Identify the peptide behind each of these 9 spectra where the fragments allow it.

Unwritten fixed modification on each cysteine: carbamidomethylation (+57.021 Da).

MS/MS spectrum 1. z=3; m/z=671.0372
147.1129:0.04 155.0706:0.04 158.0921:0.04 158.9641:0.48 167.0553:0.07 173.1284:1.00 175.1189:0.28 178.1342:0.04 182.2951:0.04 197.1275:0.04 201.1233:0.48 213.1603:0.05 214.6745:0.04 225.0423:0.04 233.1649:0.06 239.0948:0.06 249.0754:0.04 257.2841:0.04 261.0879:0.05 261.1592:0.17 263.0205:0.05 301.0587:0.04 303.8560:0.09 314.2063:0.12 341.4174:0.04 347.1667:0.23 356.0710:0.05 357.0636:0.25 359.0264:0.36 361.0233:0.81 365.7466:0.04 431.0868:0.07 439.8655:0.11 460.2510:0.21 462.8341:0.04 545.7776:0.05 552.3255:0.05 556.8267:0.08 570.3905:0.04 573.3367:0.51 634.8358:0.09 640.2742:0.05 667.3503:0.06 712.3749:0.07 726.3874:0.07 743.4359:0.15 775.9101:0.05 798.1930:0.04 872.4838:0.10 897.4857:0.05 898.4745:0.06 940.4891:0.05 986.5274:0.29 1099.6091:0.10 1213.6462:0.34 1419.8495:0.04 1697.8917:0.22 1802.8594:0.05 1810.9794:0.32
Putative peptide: TVLFVTHNINEAVLLGDR, probability 99%
Fragment annotation:
147.1129:0.04(n/a) 155.0706:0.04(n/a) 158.0921:0.04(y1-NH3) 158.9641:0.48(n/a) 167.0553:0.07(n/a) 173.1284:1.00(a2) 175.1189:0.28(y1) 178.1342:0.04(n/a) 182.2951:0.04(n/a) 197.1275:0.04(n/a) 201.1233:0.48(b2) 213.1603:0.05(internal VL) 214.6745:0.04(n/a) 225.0423:0.04(n/a) 233.1649:0.06(internal LF-CO) 239.0948:0.06(n/a) 249.0754:0.04(n/a) 257.2841:0.04(n/a) 261.0879:0.05(n/a) 261.1592:0.17(internal LF) 263.0205:0.05(n/a) 301.0587:0.04(n/a) 303.8560:0.09(n/a) 314.2063:0.12(b3) 341.4174:0.04(n/a) 347.1667:0.23(y3) 356.0710:0.05(n/a) 357.0636:0.25(n/a) 359.0264:0.36(n/a) 361.0233:0.81(n/a) 365.7466:0.04(n/a) 431.0868:0.07(n/a) 439.8655:0.11(n/a) 460.2510:0.21(y4) 462.8341:0.04(n/a) 545.7776:0.05(n/a) 552.3255:0.05(n/a) 556.8267:0.08(n/a) 570.3905:0.04(n/a) 573.3367:0.51(y5) 634.8358:0.09(b11++) 640.2742:0.05(n/a) 667.3503:0.06(y12-NH3++) 712.3749:0.07(n/a) 726.3874:0.07(y13++) 743.4359:0.15(y7) 775.9101:0.05(y14++) 798.1930:0.04(n/a) 872.4838:0.10(y8) 897.4857:0.05(y16-NH3++) 898.4745:0.06(n/a) 940.4891:0.05(n/a) 986.5274:0.29(y9) 1099.6091:0.10(y10) 1213.6462:0.34(y11) 1419.8495:0.04(n/a) 1697.8917:0.22(y15) 1802.8594:0.05(n/a) 1810.9794:0.32(y16)

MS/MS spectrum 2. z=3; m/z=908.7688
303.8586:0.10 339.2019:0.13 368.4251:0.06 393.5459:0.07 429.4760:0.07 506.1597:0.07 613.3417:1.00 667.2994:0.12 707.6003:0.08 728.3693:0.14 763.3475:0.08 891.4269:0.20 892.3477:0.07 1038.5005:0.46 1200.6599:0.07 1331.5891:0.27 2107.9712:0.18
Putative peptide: EIPIQTEGGDAYGGQGLFYDPGGNLR, probability 60%; else something unlisted, probability 40%
Fragment annotation:
303.8586:0.10(n/a) 339.2019:0.13(internal PIQ) 368.4251:0.06(n/a) 393.5459:0.07(n/a) 429.4760:0.07(n/a) 506.1597:0.07(n/a) 613.3417:1.00(y6) 667.2994:0.12(n/a) 707.6003:0.08(n/a) 728.3693:0.14(y7) 763.3475:0.08(n/a) 891.4269:0.20(y8) 892.3477:0.07(n/a) 1038.5005:0.46(y9) 1200.6599:0.07(n/a) 1331.5891:0.27(n/a) 2107.9712:0.18(n/a)

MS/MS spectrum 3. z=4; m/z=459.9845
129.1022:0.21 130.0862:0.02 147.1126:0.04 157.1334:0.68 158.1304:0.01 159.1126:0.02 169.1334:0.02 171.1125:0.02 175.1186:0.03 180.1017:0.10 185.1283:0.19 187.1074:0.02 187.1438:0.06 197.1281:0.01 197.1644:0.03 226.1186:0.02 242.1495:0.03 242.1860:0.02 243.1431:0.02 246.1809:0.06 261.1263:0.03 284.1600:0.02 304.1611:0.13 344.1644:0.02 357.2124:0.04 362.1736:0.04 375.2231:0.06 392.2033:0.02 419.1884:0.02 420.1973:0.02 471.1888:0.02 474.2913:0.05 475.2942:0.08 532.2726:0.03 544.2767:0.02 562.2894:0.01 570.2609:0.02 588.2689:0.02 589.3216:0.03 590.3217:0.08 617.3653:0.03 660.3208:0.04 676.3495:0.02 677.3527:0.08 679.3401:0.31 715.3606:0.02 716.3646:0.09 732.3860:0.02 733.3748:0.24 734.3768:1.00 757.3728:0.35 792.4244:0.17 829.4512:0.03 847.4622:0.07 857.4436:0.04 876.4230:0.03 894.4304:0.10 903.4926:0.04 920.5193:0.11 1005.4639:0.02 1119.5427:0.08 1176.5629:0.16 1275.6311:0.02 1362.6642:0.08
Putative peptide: LM[+15.9949]TLSVGPQHPGSGHFR, probability 99%
Fragment annotation:
129.1022:0.21(n/a) 130.0862:0.02(n/a) 147.1126:0.04(n/a) 157.1334:0.68(n/a) 158.1304:0.01(n/a) 159.1126:0.02(n/a) 169.1334:0.02(n/a) 171.1125:0.02(n/a) 175.1186:0.03(y1) 180.1017:0.10(n/a) 185.1283:0.19(n/a) 187.1074:0.02(n/a) 187.1438:0.06(n/a) 197.1281:0.01(b2-CH4SO) 197.1644:0.03(n/a) 226.1186:0.02(n/a) 242.1495:0.03(n/a) 242.1860:0.02(n/a) 243.1431:0.02(n/a) 246.1809:0.06(n/a) 261.1263:0.03(b2) 284.1600:0.02(n/a) 304.1611:0.13(n/a) 344.1644:0.02(b3-H2O) 357.2124:0.04(n/a) 362.1736:0.04(b3) 375.2231:0.06(n/a) 392.2033:0.02(n/a) 419.1884:0.02(n/a) 420.1973:0.02(n/a) 471.1888:0.02(n/a) 474.2913:0.05(n/a) 475.2942:0.08(n/a) 532.2726:0.03(n/a) 544.2767:0.02(b5-H2O) 562.2894:0.01(b5) 570.2609:0.02(n/a) 588.2689:0.02(n/a) 589.3216:0.03(n/a) 590.3217:0.08(n/a) 617.3653:0.03(n/a) 660.3208:0.04(y6) 676.3495:0.02(n/a) 677.3527:0.08(n/a) 679.3401:0.31(n/a) 715.3606:0.02(n/a) 716.3646:0.09(n/a) 732.3860:0.02(n/a) 733.3748:0.24(n/a) 734.3768:1.00(n/a) 757.3728:0.35(y7) 792.4244:0.17(n/a) 829.4512:0.03(n/a) 847.4622:0.07(n/a) 857.4436:0.04(n/a) 876.4230:0.03(y8-H2O) 894.4304:0.10(y8) 903.4926:0.04(n/a) 920.5193:0.11(n/a) 1005.4639:0.02(y9-NH3) 1119.5427:0.08(y10) 1176.5629:0.16(y11) 1275.6311:0.02(y12) 1362.6642:0.08(y13)

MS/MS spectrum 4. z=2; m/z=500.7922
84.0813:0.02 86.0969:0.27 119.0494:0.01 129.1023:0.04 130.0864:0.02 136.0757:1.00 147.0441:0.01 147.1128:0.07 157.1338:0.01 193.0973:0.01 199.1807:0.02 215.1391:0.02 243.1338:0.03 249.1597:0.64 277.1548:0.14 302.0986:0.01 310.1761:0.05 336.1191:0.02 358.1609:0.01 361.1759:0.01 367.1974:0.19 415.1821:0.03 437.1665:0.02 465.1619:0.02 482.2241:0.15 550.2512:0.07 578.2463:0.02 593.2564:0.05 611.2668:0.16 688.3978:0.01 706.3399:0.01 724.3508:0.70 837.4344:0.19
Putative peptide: ALQTLELGR, probability 60%; else something unlisted, probability 40%
Fragment annotation:
84.0813:0.02(n/a) 86.0969:0.27(imm(L/I)) 119.0494:0.01(n/a) 129.1023:0.04(n/a) 130.0864:0.02(n/a) 136.0757:1.00(n/a) 147.0441:0.01(n/a) 147.1128:0.07(n/a) 157.1338:0.01(a2) 193.0973:0.01(n/a) 199.1807:0.02(n/a) 215.1391:0.02(n/a) 243.1338:0.03(n/a) 249.1597:0.64(n/a) 277.1548:0.14(n/a) 302.0986:0.01(n/a) 310.1761:0.05(n/a) 336.1191:0.02(n/a) 358.1609:0.01(n/a) 361.1759:0.01(n/a) 367.1974:0.19(n/a) 415.1821:0.03(n/a) 437.1665:0.02(n/a) 465.1619:0.02(n/a) 482.2241:0.15(n/a) 550.2512:0.07(n/a) 578.2463:0.02(n/a) 593.2564:0.05(n/a) 611.2668:0.16(n/a) 688.3978:0.01(y6) 706.3399:0.01(n/a) 724.3508:0.70(n/a) 837.4344:0.19(n/a)

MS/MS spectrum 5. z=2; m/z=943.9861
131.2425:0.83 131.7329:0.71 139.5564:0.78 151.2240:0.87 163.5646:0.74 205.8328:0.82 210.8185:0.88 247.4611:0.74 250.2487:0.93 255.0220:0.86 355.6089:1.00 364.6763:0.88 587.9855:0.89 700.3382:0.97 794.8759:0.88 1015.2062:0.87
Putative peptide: TVNVLM[+15.9949]ELGTLEPNANR, probability 60%; else something unlisted, probability 40%
Fragment annotation:
131.2425:0.83(n/a) 131.7329:0.71(n/a) 139.5564:0.78(n/a) 151.2240:0.87(n/a) 163.5646:0.74(n/a) 205.8328:0.82(n/a) 210.8185:0.88(n/a) 247.4611:0.74(n/a) 250.2487:0.93(n/a) 255.0220:0.86(n/a) 355.6089:1.00(n/a) 364.6763:0.88(n/a) 587.9855:0.89(n/a) 700.3382:0.97(y6) 794.8759:0.88(n/a) 1015.2062:0.87(n/a)

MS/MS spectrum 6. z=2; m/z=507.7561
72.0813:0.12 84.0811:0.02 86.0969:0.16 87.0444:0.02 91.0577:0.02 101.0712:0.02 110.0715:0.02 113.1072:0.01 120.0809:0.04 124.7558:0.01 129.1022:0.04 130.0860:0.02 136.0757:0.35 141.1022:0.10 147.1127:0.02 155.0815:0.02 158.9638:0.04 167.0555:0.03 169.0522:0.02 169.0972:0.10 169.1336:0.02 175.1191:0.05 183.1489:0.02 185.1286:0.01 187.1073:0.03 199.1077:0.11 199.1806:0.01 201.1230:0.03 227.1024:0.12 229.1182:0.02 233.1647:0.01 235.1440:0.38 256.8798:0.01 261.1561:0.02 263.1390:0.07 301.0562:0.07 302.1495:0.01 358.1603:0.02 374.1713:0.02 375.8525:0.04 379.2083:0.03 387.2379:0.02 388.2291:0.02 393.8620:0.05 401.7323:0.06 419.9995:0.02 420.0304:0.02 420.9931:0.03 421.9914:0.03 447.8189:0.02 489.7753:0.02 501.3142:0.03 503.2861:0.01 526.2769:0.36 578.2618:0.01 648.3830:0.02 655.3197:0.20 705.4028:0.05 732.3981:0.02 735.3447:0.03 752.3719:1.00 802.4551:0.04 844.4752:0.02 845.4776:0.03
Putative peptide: YVPEFGFR, probability 99%
Fragment annotation:
72.0813:0.12(imm(V)) 84.0811:0.02(n/a) 86.0969:0.16(n/a) 87.0444:0.02(n/a) 91.0577:0.02(n/a) 101.0712:0.02(n/a) 110.0715:0.02(n/a) 113.1072:0.01(n/a) 120.0809:0.04(imm(F)) 124.7558:0.01(n/a) 129.1022:0.04(n/a) 130.0860:0.02(n/a) 136.0757:0.35(imm(Y)) 141.1022:0.10(n/a) 147.1127:0.02(n/a) 155.0815:0.02(n/a) 158.9638:0.04(n/a) 167.0555:0.03(n/a) 169.0522:0.02(n/a) 169.0972:0.10(n/a) 169.1336:0.02(n/a) 175.1191:0.05(y1) 183.1489:0.02(n/a) 185.1286:0.01(n/a) 187.1073:0.03(n/a) 199.1077:0.11(internal PE-CO) 199.1806:0.01(n/a) 201.1230:0.03(n/a) 227.1024:0.12(internal PE) 229.1182:0.02(n/a) 233.1647:0.01(n/a) 235.1440:0.38(a2) 256.8798:0.01(n/a) 261.1561:0.02(n/a) 263.1390:0.07(b2) 301.0562:0.07(n/a) 302.1495:0.01(n/a) 358.1603:0.02(n/a) 374.1713:0.02(internal PEF) 375.8525:0.04(n/a) 379.2083:0.03(y3) 387.2379:0.02(n/a) 388.2291:0.02(n/a) 393.8620:0.05(n/a) 401.7323:0.06(n/a) 419.9995:0.02(n/a) 420.0304:0.02(n/a) 420.9931:0.03(n/a) 421.9914:0.03(n/a) 447.8189:0.02(n/a) 489.7753:0.02(n/a) 501.3142:0.03(n/a) 503.2861:0.01(n/a) 526.2769:0.36(y4) 578.2618:0.01(internal PEFGF) 648.3830:0.02(n/a) 655.3197:0.20(y5) 705.4028:0.05(n/a) 732.3981:0.02(n/a) 735.3447:0.03(y6-NH3) 752.3719:1.00(y6) 802.4551:0.04(n/a) 844.4752:0.02(n/a) 845.4776:0.03(n/a)

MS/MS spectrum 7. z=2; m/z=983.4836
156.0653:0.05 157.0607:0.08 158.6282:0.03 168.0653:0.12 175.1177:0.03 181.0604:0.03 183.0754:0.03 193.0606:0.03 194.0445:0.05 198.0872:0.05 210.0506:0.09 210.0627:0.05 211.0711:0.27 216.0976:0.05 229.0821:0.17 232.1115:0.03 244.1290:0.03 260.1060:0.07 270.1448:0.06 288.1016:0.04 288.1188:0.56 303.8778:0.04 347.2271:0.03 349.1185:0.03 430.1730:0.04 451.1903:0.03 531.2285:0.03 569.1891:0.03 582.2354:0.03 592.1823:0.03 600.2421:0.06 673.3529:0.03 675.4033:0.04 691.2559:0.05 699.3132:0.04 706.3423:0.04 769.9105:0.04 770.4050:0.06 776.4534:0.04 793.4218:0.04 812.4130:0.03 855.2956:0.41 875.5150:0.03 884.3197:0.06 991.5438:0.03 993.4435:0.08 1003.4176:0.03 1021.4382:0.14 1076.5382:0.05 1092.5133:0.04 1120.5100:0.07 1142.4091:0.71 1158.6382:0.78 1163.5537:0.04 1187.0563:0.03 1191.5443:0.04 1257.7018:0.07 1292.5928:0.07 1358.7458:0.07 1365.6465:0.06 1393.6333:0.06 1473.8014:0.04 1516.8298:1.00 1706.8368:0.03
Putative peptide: VCTSCTVPADVTGSAITVK, probability 90%
Fragment annotation:
156.0653:0.05(n/a) 157.0607:0.08(n/a) 158.6282:0.03(n/a) 168.0653:0.12(n/a) 175.1177:0.03(n/a) 181.0604:0.03(n/a) 183.0754:0.03(n/a) 193.0606:0.03(n/a) 194.0445:0.05(n/a) 198.0872:0.05(n/a) 210.0506:0.09(n/a) 210.0627:0.05(n/a) 211.0711:0.27(n/a) 216.0976:0.05(n/a) 229.0821:0.17(n/a) 232.1115:0.03(a2) 244.1290:0.03(n/a) 260.1060:0.07(b2) 270.1448:0.06(n/a) 288.1016:0.04(n/a) 288.1188:0.56(n/a) 303.8778:0.04(n/a) 347.2271:0.03(y3) 349.1185:0.03(n/a) 430.1730:0.04(b4-H2O) 451.1903:0.03(n/a) 531.2285:0.03(n/a) 569.1891:0.03(n/a) 582.2354:0.03(n/a) 592.1823:0.03(n/a) 600.2421:0.06(n/a) 673.3529:0.03(n/a) 675.4033:0.04(y7) 691.2559:0.05(b6-H2O) 699.3132:0.04(n/a) 706.3423:0.04(n/a) 769.9105:0.04(n/a) 770.4050:0.06(n/a) 776.4534:0.04(y8) 793.4218:0.04(n/a) 812.4130:0.03(n/a) 855.2956:0.41(n/a) 875.5150:0.03(y9) 884.3197:0.06(n/a) 991.5438:0.03(n/a) 993.4435:0.08(n/a) 1003.4176:0.03(n/a) 1021.4382:0.14(n/a) 1076.5382:0.05(n/a) 1092.5133:0.04(n/a) 1120.5100:0.07(n/a) 1142.4091:0.71(n/a) 1158.6382:0.78(y12) 1163.5537:0.04(n/a) 1187.0563:0.03(n/a) 1191.5443:0.04(n/a) 1257.7018:0.07(y13) 1292.5928:0.07(n/a) 1358.7458:0.07(y14) 1365.6465:0.06(n/a) 1393.6333:0.06(n/a) 1473.8014:0.04(n/a) 1516.8298:1.00(n/a) 1706.8368:0.03(y17)

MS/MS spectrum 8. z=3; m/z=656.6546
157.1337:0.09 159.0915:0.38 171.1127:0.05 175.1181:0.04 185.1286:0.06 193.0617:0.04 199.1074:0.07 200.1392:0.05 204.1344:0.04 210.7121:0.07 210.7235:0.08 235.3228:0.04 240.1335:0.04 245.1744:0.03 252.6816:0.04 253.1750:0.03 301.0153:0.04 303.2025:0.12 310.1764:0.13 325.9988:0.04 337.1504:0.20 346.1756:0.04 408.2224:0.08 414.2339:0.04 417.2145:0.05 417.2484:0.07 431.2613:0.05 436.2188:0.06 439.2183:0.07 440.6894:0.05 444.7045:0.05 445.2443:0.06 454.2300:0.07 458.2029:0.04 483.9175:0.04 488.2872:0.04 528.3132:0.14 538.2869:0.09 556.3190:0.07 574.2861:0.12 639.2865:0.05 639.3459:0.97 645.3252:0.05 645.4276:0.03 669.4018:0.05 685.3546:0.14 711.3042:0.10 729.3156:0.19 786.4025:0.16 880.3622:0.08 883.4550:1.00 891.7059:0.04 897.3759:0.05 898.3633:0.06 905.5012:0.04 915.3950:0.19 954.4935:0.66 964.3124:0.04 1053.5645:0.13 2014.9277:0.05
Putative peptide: EKNADGNWVAPTFVEYK, probability 99%
Fragment annotation:
157.1337:0.09(n/a) 159.0915:0.38(imm(W)) 171.1127:0.05(internal VA) 175.1181:0.04(n/a) 185.1286:0.06(n/a) 193.0617:0.04(n/a) 199.1074:0.07(internal PT) 200.1392:0.05(n/a) 204.1344:0.04(n/a) 210.7121:0.07(n/a) 210.7235:0.08(n/a) 235.3228:0.04(n/a) 240.1335:0.04(b2-H2O) 245.1744:0.03(n/a) 252.6816:0.04(n/a) 253.1750:0.03(n/a) 301.0153:0.04(n/a) 303.2025:0.12(n/a) 310.1764:0.13(y2) 325.9988:0.04(n/a) 337.1504:0.20(n/a) 346.1756:0.04(internal PTF) 408.2224:0.08(n/a) 414.2339:0.04(n/a) 417.2145:0.05(internal APTF) 417.2484:0.07(n/a) 431.2613:0.05(n/a) 436.2188:0.06(n/a) 439.2183:0.07(y3) 440.6894:0.05(n/a) 444.7045:0.05(n/a) 445.2443:0.06(internal PTFV) 454.2300:0.07(n/a) 458.2029:0.04(b8++) 483.9175:0.04(n/a) 488.2872:0.04(n/a) 528.3132:0.14(n/a) 538.2869:0.09(y4) 556.3190:0.07(n/a) 574.2861:0.12(internal PTFVE) 639.2865:0.05(n/a) 639.3459:0.97(n/a) 645.3252:0.05(n/a) 645.4276:0.03(n/a) 669.4018:0.05(n/a) 685.3546:0.14(y5) 711.3042:0.10(b7-H2O) 729.3156:0.19(b7) 786.4025:0.16(y6) 880.3622:0.08(n/a) 883.4550:1.00(y7) 891.7059:0.04(n/a) 897.3759:0.05(b8-H2O) 898.3633:0.06(b8-NH3) 905.5012:0.04(n/a) 915.3950:0.19(b8) 954.4935:0.66(y8) 964.3124:0.04(n/a) 1053.5645:0.13(y9) 2014.9277:0.05(n/a)

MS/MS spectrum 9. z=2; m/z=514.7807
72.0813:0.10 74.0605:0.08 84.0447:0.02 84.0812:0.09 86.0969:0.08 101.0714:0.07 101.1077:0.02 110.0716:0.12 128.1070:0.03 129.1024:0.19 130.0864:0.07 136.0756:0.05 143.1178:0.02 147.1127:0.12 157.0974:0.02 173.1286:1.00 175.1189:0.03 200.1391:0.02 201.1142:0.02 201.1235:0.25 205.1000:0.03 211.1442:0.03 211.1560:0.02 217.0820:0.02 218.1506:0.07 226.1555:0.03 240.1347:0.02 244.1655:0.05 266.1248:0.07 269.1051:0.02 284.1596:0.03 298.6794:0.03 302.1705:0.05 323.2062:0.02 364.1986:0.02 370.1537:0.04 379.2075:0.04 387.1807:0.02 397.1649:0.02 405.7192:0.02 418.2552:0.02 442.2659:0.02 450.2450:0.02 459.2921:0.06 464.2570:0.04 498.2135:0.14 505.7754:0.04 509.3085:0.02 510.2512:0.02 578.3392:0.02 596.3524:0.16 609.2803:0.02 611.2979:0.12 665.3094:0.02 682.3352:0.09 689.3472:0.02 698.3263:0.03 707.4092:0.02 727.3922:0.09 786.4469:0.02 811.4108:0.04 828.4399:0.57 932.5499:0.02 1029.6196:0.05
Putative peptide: TVTMHQIAK, probability 99%
Fragment annotation:
72.0813:0.10(imm(V)) 74.0605:0.08(a1) 84.0447:0.02(imm(Q-NH3)) 84.0812:0.09(imm(K-NH3)) 86.0969:0.08(imm(L/I)) 101.0714:0.07(imm(Q)) 101.1077:0.02(imm(K)) 110.0716:0.12(imm(H)) 128.1070:0.03(n/a) 129.1024:0.19(y1-H2O) 130.0864:0.07(y1-NH3) 136.0756:0.05(n/a) 143.1178:0.02(n/a) 147.1127:0.12(y1) 157.0974:0.02(n/a) 173.1286:1.00(a2) 175.1189:0.03(n/a) 200.1391:0.02(y2-H2O) 201.1142:0.02(n/a) 201.1235:0.25(b2) 205.1000:0.03(n/a) 211.1442:0.03(n/a) 211.1560:0.02(n/a) 217.0820:0.02(n/a) 218.1506:0.07(y2) 226.1555:0.03(n/a) 240.1347:0.02(n/a) 244.1655:0.05(n/a) 266.1248:0.07(internal HQ) 269.1051:0.02(internal MH) 284.1596:0.03(b3-H2O) 298.6794:0.03(y5++) 302.1705:0.05(b3) 323.2062:0.02(n/a) 364.1986:0.02(y6++) 370.1537:0.04(internal TMH) 379.2075:0.04(internal HQI) 387.1807:0.02(n/a) 397.1649:0.02(internal MHQ) 405.7192:0.02(y7-H2O++) 418.2552:0.02(n/a) 442.2659:0.02(y4-NH3) 450.2450:0.02(internal HQIA) 459.2921:0.06(y4) 464.2570:0.04(y8++) 498.2135:0.14(internal TMHQ) 505.7754:0.04(precursor-H2O++) 509.3085:0.02(n/a) 510.2512:0.02(internal MHQI) 578.3392:0.02(n/a) 596.3524:0.16(y5) 609.2803:0.02(n/a) 611.2979:0.12(n/a) 665.3094:0.02(n/a) 682.3352:0.09(n/a) 689.3472:0.02(n/a) 698.3263:0.03(b6) 707.4092:0.02(n/a) 727.3922:0.09(y6) 786.4469:0.02(n/a) 811.4108:0.04(b7) 828.4399:0.57(y7) 932.5499:0.02(n/a) 1029.6196:0.05(n/a)

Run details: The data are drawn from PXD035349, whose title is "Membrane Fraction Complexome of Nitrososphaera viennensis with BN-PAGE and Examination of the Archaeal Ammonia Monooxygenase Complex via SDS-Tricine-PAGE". Biological source: Nitrososphaera viennensis EN76. enzyme=trypsin. Instrument: Q Exactive HF. Multiply charged fragments may be listed at their singly charged m/z, since the data were charge-deconvoluted.